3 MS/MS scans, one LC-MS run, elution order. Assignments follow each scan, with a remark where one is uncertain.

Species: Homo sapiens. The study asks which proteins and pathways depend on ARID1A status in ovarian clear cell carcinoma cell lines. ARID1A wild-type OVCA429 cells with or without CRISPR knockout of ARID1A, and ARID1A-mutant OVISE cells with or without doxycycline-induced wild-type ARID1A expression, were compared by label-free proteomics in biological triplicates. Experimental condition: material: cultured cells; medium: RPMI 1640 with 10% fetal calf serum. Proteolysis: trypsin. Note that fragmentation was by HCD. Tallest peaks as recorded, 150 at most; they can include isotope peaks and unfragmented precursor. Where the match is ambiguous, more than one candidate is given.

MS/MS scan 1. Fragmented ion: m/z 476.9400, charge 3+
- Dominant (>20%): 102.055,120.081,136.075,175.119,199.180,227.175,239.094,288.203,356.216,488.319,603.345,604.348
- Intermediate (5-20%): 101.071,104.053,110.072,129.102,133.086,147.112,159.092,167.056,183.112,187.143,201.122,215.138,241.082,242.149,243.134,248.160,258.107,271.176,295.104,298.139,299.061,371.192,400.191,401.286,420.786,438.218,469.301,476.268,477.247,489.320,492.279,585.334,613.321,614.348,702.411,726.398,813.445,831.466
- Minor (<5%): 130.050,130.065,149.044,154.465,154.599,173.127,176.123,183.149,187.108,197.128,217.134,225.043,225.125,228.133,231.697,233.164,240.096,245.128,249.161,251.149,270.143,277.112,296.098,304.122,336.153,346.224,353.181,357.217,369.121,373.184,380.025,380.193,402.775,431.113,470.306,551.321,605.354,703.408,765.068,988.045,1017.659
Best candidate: LLELQEVDSLLR via the M+1 peak
Reliability: good
Modified residues: none
Fragment ions:
immonium Q: 101.07
immonium E: 102.06
internal SL-CO: 173.13
y1+: 175.12
y1+ 13C: 176.12
internal SL-H2O: 183.11
a2+: 199.18
internal SL: 201.12
internal LE-CO: 215.14
internal LE-H2O: 225.13
b2+: 227.18
internal QE-H2O: 240.10
internal LQ: 242.15
internal LE: 243.13
internal QE: 258.11
y2-NH3+: 271.18
y2+: 288.20
internal ELQ-H2O: 353.18
b3+: 356.22
b3+ 13C: 357.22
internal ELQ: 371.19
y3+: 401.29
b4+: 469.30
y4-H2O+: 470.31
y4+: 488.32
y4+ 13C: 489.32
y5-H2O+: 585.33
y5+: 603.35
y5+ 13C: 604.35
y5+ 13C2: 605.35
y6+: 702.41
y6+ 13C: 703.41
b6+: 726.40
y7-H2O+: 813.45

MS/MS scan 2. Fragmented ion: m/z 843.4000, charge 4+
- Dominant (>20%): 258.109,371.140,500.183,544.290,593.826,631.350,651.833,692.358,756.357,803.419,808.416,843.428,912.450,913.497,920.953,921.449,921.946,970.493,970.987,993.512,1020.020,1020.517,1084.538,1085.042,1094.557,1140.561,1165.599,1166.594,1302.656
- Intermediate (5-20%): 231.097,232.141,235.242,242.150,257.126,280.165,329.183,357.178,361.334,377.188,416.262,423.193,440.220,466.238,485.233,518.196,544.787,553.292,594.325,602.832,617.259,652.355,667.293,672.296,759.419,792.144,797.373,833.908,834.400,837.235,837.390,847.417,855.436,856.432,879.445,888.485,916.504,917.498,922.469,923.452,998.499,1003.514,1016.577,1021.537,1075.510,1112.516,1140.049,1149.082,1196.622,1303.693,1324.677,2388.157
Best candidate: EMQEVETNLQ(+0.98)EVVFDYLHATAYQNTALGR
Reliability: tentative
Could also be: EMQEVETN(+0.98)LQEVVFDYLHATAYQNTALGR (tentative); EMQEVETNLQEVVFDYLHATAYQNTALGR via the M+1 peak (speculative)
Fragment ions (top candidate):
internal ET: 231.10
y2+: 232.14
internal ALG: 242.15
internal QE: 258.11
internal TNL: 329.18
internal QEV: 357.18
b3-H2O+: 371.14
y4+: 416.26
b4-H2O+: 500.18
b4+: 518.20
b5+: 617.26
y6+: 631.35
y12++: 651.83
y7+: 759.42
y15++: 847.42
y16-NH3++: 912.45
y16++: 920.95
y16++ 13C: 921.45
y16++ 13C2: 921.95
y8+: 922.47
y17++: 970.49
y17++ 13C: 970.99
y9+: 993.51
y18++: 1020.02
y18++ 13C: 1020.52
y19++: 1084.54
y19++ 13C: 1085.04
y10+: 1094.56
y20-H2O++: 1140.05
y20-H2O++ 13C: 1140.56
y11+: 1165.60
y11+ 13C: 1166.59
y12+: 1302.66

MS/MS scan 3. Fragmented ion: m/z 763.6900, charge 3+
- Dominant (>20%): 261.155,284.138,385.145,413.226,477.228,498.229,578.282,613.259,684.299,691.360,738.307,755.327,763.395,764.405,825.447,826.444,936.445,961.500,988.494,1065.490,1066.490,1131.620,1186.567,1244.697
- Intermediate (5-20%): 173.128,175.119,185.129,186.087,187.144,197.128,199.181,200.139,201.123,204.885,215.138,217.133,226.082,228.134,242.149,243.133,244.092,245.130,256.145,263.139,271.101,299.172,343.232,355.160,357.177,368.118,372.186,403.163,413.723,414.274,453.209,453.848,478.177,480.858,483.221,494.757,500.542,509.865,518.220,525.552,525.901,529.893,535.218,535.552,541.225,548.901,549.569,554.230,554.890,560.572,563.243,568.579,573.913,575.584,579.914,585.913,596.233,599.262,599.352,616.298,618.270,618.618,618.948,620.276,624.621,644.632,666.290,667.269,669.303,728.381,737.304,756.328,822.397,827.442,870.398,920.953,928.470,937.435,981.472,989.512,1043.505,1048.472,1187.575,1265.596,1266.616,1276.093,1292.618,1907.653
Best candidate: (+42.01)-NNNIDAAIENIENMLTSENK
Reliability: firm
Modified residues: acetylation on the N-terminus
Fragment ions:
y2+: 261.16
b2+: 271.10
internal IEN: 357.18
b3-NH3+: 368.12
y3-H2O+: 372.19
b3+: 385.15
y4+: 477.23
b4+: 498.23
y5+: 578.28
b5-NH3+: 596.23
b5+: 613.26
b6-H2O+: 666.29
b6-NH3+: 667.27
b6+: 684.30
y6+: 691.36
b7-NH3+: 738.31
b7+: 755.33
b7+ 13C: 756.33
y7+: 822.40
y8+: 936.45
y9-NH3+: 1048.47
y9+: 1065.49
y9+ 13C: 1066.49
y11+: 1292.62